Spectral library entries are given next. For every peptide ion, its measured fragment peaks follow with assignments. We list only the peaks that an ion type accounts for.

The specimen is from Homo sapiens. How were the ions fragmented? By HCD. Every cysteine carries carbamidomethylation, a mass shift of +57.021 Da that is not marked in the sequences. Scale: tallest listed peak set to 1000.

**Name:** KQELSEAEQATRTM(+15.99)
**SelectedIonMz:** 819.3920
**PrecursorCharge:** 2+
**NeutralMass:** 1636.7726
idx peak_mz Abundance Annotation
1 101.071 57 imm Q
2 101.107 63 a1
3 239.150 181 b2-18
4 240.134 193 b2-17
5 257.160 160 b2
6 258.108 97 QE internal
7 267.101 64 y2
8 368.192 72 b3-18
9 369.175 69 b3-17
10 371.194 72 QEL internal
11 386.203 213 b3
12 423.201 46 y3
13 471.294 62 a4
14 482.261 43 b4-17
15 499.289 139 b4
16 524.250 89 y4
17 586.319 64 b5
18 595.287 134 y5
19 659.350 50 y6-64
20 686.345 62 b12(2+)
21 715.360 99 b6
22 723.343 193 y6
23 736.871 70 b13(2+)
24 746.341 71 y13-18(2+)
25 755.341 38 y13(2+)
26 786.399 90 b7
27 787.394 1000 p-64(2+)
28 788.383 43 y7-64
29 810.388 322 p-18(2+)
30 810.883 410 p-17(2+)
31 852.384 223 y7
32 859.429 124 y8-64
33 915.439 61 b8
34 923.424 337 y8
35 988.465 98 y9-64
36 1034.451 38 y9-18
37 1043.501 53 b9
38 1052.466 207 y9
39 1075.498 240 y10-64
40 1114.532 34 b10
41 1121.491 69 y10-18
42 1139.499 614 y10
43 1188.588 155 y11-64
44 1234.562 48 y11-18
45 1252.580 349 y11
46 1317.626 296 y12-64
47 1363.610 68 y12-18
48 1381.624 586 y12
49 1445.679 122 y13-64
50 1492.644 62 y13-17
51 1509.681 242 y13
END
Match confidence: high, 99%

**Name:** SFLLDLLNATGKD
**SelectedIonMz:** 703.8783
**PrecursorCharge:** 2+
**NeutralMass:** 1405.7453
idx peak_mz Abundance Annotation
1 120.081 136 imm F
2 207.112 1000 a2
3 235.107 961 b2
4 319.160 90 y3
5 342.199 142 LLD internal
6 348.191 549 b3
7 420.203 123 y4
8 491.245 112 y5
9 558.291 123 b5-18
10 605.282 366 y6
11 718.372 486 y7
12 831.451 123 y8
13 946.474 669 y9
14 1059.560 521 y10
15 1172.651 202 y11
END
Match confidence: high, 99%

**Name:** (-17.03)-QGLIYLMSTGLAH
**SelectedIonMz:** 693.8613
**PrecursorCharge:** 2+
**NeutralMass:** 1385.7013
idx peak_mz Abundance Annotation
1 110.072 93 imm H
2 136.076 163 imm Y
3 156.077 439 y1
4 199.181 73 LI-28 internal
5 209.104 52 y2-18
6 227.115 368 y2
7 227.175 16 LI internal
8 249.161 175 IY-28 internal
9 254.151 72 a3
10 272.161 24 TGL internal
11 277.156 126 IY internal
12 282.146 79 b3
13 340.199 70 y3
14 343.199 16 TGLA internal
15 359.193 32 STGL internal
16 367.235 963 a4
17 390.241 17 LIY internal
18 395.230 1000 b4
19 397.221 193 y4
20 480.258 20 y5-18
21 498.269 157 y5
22 530.299 115 a5
23 558.294 436 b5
24 567.291 50 y6-18
25 585.302 424 y6
26 671.379 96 b6
27 698.330 60 y7-18
28 716.342 529 y7
29 811.414 43 y8-18
30 829.426 438 y8
31 974.480 33 y9-18
32 992.490 321 y9
END
Match confidence: high, 99%

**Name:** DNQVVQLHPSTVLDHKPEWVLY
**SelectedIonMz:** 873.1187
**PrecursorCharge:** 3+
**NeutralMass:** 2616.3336
idx peak_mz Abundance Annotation
1 182.081 286 y1
2 213.051 131 b2-17
3 228.135 184 QV internal
4 230.077 446 b2
5 251.150 130 LH internal
6 295.166 448 y2
7 327.203 135 QVV internal
8 340.125 167 b3-18
9 341.108 291 b3-17
10 358.136 1000 b3
11 379.208 181 QLH internal
12 440.175 194 b4-17
13 457.205 617 b4
14 478.280 262 VQLH internal
15 512.252 186 PEWV internal
16 556.273 141 b5
17 625.334 167 PEWVL internal
18 806.420 223 y6
19 842.450 190 y14(2+)
20 934.495 595 y7
21 967.510 138 y16(2+)
22 1023.034 126 y17-17(2+)
23 1031.534 127 b9
24 1071.572 220 y8
25 1081.075 353 y18(2+)
26 1162.100 165 b20(2+)
27 1683.882 363 y14
END
Match confidence: high, 99%

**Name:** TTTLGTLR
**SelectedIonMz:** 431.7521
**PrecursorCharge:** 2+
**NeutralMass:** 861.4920
idx peak_mz Abundance Annotation
1 141.066 33 GT-18 internal
2 158.091 14 y1-17
3 159.076 43 GT internal
4 175.107 261 a2
5 175.119 105 y1
6 185.091 189 b2-18
7 187.143 173 TL-28 internal
8 197.128 43 TL-18 internal
9 203.102 184 b2
10 215.138 44 TL internal
11 254.148 64 TLG-18 internal
12 271.176 63 y2-17
13 272.158 17 TLG internal
14 280.182 14 y5(2+)
15 286.139 166 b3-18
16 288.202 43 y2
17 321.699 133 y6-18(2+)
18 389.249 111 y3
19 428.260 63 y4-18
20 429.246 58 y4-17
21 446.271 1000 y4
22 542.332 17 y5-17
23 559.354 495 y5
24 642.395 54 y6-18
25 660.401 913 y6
26 761.451 29 y7
END
Match confidence: high, 99%